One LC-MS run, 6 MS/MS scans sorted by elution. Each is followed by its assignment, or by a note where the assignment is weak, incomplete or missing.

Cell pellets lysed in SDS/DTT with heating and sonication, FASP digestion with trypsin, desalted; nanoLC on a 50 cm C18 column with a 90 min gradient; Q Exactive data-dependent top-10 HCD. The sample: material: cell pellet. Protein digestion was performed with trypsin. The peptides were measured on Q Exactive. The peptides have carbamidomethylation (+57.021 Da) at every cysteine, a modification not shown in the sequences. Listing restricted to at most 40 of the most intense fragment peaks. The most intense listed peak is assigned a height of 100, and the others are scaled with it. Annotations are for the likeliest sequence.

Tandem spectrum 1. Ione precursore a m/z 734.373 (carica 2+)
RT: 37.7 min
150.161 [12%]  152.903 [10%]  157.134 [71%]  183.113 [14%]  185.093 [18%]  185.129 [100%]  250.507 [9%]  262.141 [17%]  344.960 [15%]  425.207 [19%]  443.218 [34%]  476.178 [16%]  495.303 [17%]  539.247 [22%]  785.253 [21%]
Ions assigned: y2 at 262.141, y3 at 425.207, y4 at 539.247, b2 at 185.129, a2 at 157.134
Possible sequences:
#1 IAVTTENSLNYDK: 0.90

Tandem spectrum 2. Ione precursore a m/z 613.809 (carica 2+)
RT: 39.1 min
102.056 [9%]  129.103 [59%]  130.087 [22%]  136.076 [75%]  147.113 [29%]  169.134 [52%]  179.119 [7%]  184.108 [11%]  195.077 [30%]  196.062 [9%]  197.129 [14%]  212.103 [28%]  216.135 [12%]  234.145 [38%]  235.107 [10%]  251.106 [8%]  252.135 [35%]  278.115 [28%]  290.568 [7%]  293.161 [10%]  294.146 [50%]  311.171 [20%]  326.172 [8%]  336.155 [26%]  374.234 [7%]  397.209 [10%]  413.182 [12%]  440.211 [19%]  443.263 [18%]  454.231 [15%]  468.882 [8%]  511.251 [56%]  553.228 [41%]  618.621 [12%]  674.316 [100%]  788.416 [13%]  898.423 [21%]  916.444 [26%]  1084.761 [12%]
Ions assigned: y1 at 147.113, y2 at 234.145, y3 at 397.209, y4 at 454.231, y5 at 511.251, y6 at 674.316, y8 at 916.444, b2 at 212.103, b3 at 311.171, b4 at 440.211, y1-H2O at 129.103, y1-NH3 at 130.087, y2-H2O at 216.135, y8-H2O at 898.423, b2-NH3 at 195.077, b3-H2O at 293.161, b3-NH3 at 294.146, a2 at 184.108, internal-PV-CO at 169.134, internal-PV at 197.129, internal-YGG at 278.115, internal-PVE at 326.172, imm E at 102.056, imm Y at 136.076
Possible sequences:
#1 NPVEIYGGYSK: 0.99

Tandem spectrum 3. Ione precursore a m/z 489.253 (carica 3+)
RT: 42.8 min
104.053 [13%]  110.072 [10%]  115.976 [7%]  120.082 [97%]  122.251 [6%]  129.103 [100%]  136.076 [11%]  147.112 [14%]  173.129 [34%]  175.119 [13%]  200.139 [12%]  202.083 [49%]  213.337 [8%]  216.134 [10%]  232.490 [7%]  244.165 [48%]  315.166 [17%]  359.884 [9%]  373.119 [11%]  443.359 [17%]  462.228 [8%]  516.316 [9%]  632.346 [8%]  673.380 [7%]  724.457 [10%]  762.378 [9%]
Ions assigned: y1 at 147.112, y2 at 244.165, y5 at 516.316, y7 at 762.378, b3 at 315.166, y1-H2O at 129.103, a2 at 173.129, internal-SN at 202.083, internal-SK at 216.134, imm M at 104.053, imm F at 120.082
Possible sequences:
#1 LSNLFEMDGSKPK: 0.90

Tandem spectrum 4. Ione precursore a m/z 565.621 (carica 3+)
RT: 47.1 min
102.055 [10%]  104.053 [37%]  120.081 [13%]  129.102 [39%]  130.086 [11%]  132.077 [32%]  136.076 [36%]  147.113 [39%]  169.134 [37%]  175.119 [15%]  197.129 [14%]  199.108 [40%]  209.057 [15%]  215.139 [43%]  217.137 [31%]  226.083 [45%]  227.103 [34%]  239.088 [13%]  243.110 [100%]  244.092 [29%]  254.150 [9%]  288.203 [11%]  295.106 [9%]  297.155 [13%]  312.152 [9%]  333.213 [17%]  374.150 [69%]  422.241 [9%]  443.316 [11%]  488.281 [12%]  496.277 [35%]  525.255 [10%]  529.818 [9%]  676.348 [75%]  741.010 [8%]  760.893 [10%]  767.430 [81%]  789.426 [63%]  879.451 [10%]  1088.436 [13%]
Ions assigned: y1 at 147.113, y3 at 333.213, y4 at 496.277, y7 at 767.430, b2 at 243.110, b3 at 374.150, y1-H2O at 129.102, y1-NH3 at 130.086, y8-NH3 at 879.451, b2-NH3 at 226.083, internal-IT-H2O at 197.129, internal-PE-CO at 199.108, internal-IT at 215.139, internal-PE at 227.103, imm E at 102.055, imm M at 104.053, imm Y at 136.076
Possible sequences:
#1 NQMITNPEGTIYSVK: 0.90

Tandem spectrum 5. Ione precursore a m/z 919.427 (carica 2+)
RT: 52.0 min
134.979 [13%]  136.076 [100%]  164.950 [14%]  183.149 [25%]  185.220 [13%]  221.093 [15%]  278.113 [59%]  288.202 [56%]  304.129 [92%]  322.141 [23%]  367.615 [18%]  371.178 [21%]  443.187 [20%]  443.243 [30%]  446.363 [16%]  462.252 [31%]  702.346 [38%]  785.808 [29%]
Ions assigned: y2 at 288.202, y6 at 702.346, b2 at 278.113, imm Y at 136.076
Possible sequences:
#1 YNIGLVCNSDSPDDLR: 0.60

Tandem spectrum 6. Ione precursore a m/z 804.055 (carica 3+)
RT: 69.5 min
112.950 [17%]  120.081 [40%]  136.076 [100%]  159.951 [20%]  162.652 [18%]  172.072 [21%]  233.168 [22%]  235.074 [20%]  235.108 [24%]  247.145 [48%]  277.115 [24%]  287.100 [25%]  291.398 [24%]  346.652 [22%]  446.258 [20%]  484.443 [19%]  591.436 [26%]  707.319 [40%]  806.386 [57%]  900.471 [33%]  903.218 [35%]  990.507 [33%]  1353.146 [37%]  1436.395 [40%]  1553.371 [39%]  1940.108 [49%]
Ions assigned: y6 at 707.319, y7 at 806.386, y9 at 990.507, b2 at 172.072, b3 at 287.100, imm Y at 136.076
Possible sequences:
#1 GNDIECTPVVTAYALVDMQSAR: 0.60